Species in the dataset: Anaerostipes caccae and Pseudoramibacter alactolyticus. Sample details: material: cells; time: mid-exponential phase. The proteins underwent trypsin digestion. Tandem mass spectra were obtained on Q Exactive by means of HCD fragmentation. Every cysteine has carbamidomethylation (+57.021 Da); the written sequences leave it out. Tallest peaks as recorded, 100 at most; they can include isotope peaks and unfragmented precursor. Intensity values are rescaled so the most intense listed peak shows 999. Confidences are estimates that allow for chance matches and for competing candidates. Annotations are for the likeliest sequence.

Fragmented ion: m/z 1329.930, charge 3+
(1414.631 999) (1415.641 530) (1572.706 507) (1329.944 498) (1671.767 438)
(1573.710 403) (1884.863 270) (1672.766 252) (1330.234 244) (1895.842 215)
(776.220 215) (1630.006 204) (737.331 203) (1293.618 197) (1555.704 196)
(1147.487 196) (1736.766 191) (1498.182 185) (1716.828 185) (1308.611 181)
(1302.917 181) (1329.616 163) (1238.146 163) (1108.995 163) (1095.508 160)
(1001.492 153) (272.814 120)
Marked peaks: y14 at 1414.63 | y16 at 1572.71 | y17 at 1671.77 | y25²⁺ at 1293.62 | y28²⁺ at 1498.18 | y29²⁺ at 1555.70 | y14 iso1 at 1415.64 | y16 iso1 at 1573.71 | y17 iso1 at 1672.77
Top candidate: TPDGM(ox)SSWDFFDHLLEHAN(deam)VVGTPGSGFGPSGEGYFR 0.30 / TPDGMSSW(ox)DFFDHLLEHAN(deam)VVGTPGSGFGPSGEGYFR 0.10
Too few site-determining ions to place the modification firmly.